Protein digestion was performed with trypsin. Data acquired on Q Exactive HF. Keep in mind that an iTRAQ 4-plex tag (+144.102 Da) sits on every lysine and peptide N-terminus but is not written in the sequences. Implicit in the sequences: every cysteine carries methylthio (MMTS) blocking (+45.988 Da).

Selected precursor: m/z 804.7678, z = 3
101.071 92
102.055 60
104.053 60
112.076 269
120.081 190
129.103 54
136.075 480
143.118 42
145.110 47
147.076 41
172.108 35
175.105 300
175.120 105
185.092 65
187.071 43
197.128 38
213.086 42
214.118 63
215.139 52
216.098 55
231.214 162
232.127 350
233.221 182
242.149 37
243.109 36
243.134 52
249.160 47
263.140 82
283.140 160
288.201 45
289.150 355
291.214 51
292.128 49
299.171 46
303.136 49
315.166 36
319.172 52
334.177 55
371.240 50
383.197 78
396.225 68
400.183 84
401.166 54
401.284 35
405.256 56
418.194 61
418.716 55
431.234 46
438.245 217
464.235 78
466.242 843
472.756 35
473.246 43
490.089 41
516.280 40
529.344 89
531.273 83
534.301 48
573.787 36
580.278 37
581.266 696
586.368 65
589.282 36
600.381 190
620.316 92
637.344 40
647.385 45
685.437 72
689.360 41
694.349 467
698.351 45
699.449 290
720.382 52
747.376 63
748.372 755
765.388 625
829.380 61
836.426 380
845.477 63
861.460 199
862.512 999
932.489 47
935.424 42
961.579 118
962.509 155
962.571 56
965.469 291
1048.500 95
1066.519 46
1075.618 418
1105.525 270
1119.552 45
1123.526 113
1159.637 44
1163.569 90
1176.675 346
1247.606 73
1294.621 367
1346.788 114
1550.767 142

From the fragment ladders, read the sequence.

Precursor: m/z 804.7678; charge: 3+; neutral mass: 2411.282 Da.

The y series goes from the C-terminus, and its starting value is water plus a proton (19.018):
y1 175.120: +156.102 = R
y2 288.201: +113.081 = L/I
y3 401.284: +113.083 = L/I
y4 529.344: +128.060 = Q
y5 600.381: +71.037 = A
y6 699.449: +99.068 = V
y7 862.512: +163.063 = Y
y8 961.579: +99.067 = V
y9 1075.618: +114.039 = N
y10 1176.675: +101.057 = T
y12 1346.788: +170.113 = a gap that could be A + V, or G + L/I
Final y -> MH+: 1065.50 = an unassigned stretch

b series from the N-terminal end, starting value H+ (1.007):
b ion 466.242: +465.235 = an unassigned stretch
b ion 581.266: +115.024 = D
b ion 694.349: +113.083 = L/I
b ion 765.388: +71.039 = A
b ion 836.426: +71.038 = A
b ion 965.469: +129.043 = E
b ion 1066.519: +101.050 = T
b ion 1123.526: +57.007 = G
b ion 1550.767: +427.241 = an unassigned stretch

The complement of y 1176.675 lies 113.10 from b 1123.526: L/I

Putting the steps together: [465.235]DLAAETGLTNVYVAQLLR. This is not a full sequence. Any L could be I.

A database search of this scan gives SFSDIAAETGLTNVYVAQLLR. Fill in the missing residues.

(itraq4)-SFS accounts for the 465.235 gap (calc. 465.235).
Peptide mass: 2411.282 Da (calculated).

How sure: firm
Marked peaks: 101.071 = imm(Q) | 102.055 = imm(E) | 120.081 = imm(F) | 136.075 = imm(Y) | 145.110 = tag ion | 175.120 = y1 | 197.128 = LT-H2O internal | 214.118 = NV internal | 215.139 = LT internal | 216.098 = TN internal | 242.149 = QL internal | 263.140 = VY internal | 288.201 = y2 | 299.171 = VAQ internal | 315.166 = TNV internal | 334.177 = YVA internal | 401.284 = y3 | 438.245 = a3 | 466.242 = b3 | 529.344 = y4 | 581.266 = b4 | 600.381 = y5 | 694.349 = b5 | 699.449 = y6 | 747.376 = b6-H2O | 765.388 = b6 | 836.426 = b7 | 845.477 = y7-NH3 | 862.512 = y7 | 961.579 = y8 | 965.469 = b8 | 1048.500 = b9-H2O | 1066.519 = b9 | 1075.618 = y9 | 1105.525 = b10-H2O | 1123.526 = b10 | 1159.637 = y10-NH3 | 1176.675 = y10 | 1346.788 = y12 | 1550.767 = b14